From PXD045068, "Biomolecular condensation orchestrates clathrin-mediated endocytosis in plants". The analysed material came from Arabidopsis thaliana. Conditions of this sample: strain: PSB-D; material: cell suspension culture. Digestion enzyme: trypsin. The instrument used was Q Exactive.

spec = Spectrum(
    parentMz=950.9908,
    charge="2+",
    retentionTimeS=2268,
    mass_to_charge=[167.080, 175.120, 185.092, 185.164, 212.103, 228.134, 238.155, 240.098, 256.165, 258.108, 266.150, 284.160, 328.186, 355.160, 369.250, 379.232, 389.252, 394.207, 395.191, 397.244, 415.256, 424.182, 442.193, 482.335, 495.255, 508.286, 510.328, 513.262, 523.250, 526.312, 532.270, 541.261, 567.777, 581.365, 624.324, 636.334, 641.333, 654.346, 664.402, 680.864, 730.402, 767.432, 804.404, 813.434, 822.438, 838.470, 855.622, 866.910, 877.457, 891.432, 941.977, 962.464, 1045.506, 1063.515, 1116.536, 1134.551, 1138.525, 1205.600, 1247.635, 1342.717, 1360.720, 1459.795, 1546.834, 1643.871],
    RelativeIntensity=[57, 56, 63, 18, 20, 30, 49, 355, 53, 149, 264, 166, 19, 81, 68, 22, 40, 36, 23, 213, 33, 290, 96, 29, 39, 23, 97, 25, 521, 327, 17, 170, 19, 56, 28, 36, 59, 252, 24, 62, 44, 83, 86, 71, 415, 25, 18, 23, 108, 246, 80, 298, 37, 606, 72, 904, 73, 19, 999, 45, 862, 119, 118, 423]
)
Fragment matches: 175.12 y1, 389.25 y3, 526.31 y4, 641.33 y5, 804.40 y6, 891.43 y7, 962.46 y8, 1063.52 y9, 532.27 y9++, 1134.55 y10, 567.78 y10++, 1247.64 y11, 624.32 y11++, 1360.72 y12, 680.86 y12++, 1459.80 y13, 730.40 y13++, 1546.83 y14, 1643.87 y15, 822.44 y15++, 258.11 b2, 355.16 b3, 442.19 b4, 541.26 b5, 654.35 b6, 767.43 b7, 838.47 b8, 1045.51 y9-H2O, 1116.54 y10-H2O, 1342.72 y12-H2O, 813.43 y15-H2O++, 877.46 y16-H2O++, 240.10 b2-H2O, 424.18 b4-H2O, 523.25 b5-H2O, 636.33 b6-H2O, 941.98 parent-H2O++, 167.08 internal PS-H2O, 185.09 internal PS, 266.15 internal PSV-H2O, 284.16 internal PSV, 397.24 internal PSVI, 510.33 internal PSVIL, 581.37 internal PSVILA
Suggested sequence: (+42.01)-SQPSVILATASYDHTIR
Confidence: 99%
Modified residues: acetylation on the N-terminus
Molecular formula: C83H133N23O28
Mass error: -1.0 ppm
Matched intensity: 93%
Neutral mass: 1899.967 Da
Residues the ladder does not order: S1-Q2, T15-I16